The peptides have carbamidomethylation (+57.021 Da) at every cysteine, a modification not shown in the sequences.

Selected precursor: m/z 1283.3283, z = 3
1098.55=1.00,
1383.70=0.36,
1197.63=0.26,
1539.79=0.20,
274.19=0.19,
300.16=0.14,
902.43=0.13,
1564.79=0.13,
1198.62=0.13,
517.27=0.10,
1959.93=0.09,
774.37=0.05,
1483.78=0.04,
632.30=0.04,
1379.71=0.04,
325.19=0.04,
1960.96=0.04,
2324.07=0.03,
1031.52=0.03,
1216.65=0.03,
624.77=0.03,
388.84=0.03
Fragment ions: y2+ (274.19), b3+ (300.16), internal-PQV (325.19), y4+ (517.27), y5+ (632.30), y7+ (774.37), y9+ (902.43), b10+ (1031.52), y11+ (1098.55), y12+ (1197.63), b12+ (1216.65), b13+ (1379.71), y13+ (1383.70), y15+ (1539.79), b15+ (1564.79)
Likeliest peptide: GELIFTAADIKGYANPQVSGYLGVWVPVGAAADQDVR (confidence 90%)
Mods: none
Chemical formula: C175H267N45O53
Calculated mass: 3846.9581 Da
Share of listed intensity explained: 88%
Bonds covered: 14 of 36
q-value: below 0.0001
Measured neutral mass: 3846.963 Da
Residues whose order the peaks leave open: G1-L3, I4-I10, K11-G12, A14-N15, P16-L22, G23-V24, P27-V28, G29-A30, Q34-D35, V36-R37

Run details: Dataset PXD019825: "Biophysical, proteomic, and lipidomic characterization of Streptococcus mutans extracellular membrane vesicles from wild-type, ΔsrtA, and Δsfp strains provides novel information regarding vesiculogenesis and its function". In terms of species, the sample is from Streptococcus mutans serotype C. Conditions of this sample: material: cytoplasmic membrane; medium: Terleckyj defined medium; genotype: srtA deletion. For digestion, trypsin was used. Analysis was carried out on Q Exactive HF.